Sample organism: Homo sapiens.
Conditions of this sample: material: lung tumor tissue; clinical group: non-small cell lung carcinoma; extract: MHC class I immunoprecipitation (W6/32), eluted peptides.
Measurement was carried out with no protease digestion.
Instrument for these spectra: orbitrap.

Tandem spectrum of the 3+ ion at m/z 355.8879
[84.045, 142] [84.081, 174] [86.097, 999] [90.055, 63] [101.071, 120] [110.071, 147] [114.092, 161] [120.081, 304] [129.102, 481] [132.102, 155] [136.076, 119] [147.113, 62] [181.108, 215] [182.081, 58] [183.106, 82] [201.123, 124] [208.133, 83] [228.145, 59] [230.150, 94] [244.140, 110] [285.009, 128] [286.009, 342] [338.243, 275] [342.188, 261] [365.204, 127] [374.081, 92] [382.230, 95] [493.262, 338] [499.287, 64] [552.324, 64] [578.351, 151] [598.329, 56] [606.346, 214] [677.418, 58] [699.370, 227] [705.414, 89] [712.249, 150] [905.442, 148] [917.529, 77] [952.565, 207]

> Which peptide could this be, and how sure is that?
{"ARHQLVTKI": 0.99}

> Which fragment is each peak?
132.10: y1 +I | 228.15: b2 +AR | 365.20: b3 +H | 183.11: b3²⁺ | 493.26: b4 +Q | 606.35: b5 +L | 705.41: b6 +V | 114.09: y1-H2O | 917.53: b8-NH3 | 578.35: a5 | 677.42: a6 | 84.05: imm. Q-NH3 | 84.08: imm. K-NH3 | 86.10: imm. L/I | 101.07: imm. Q | 110.07: imm. H

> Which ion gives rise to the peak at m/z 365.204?
What appears at m/z 365.204 is b3, namely the first 3 residues (ARH), charge 1+.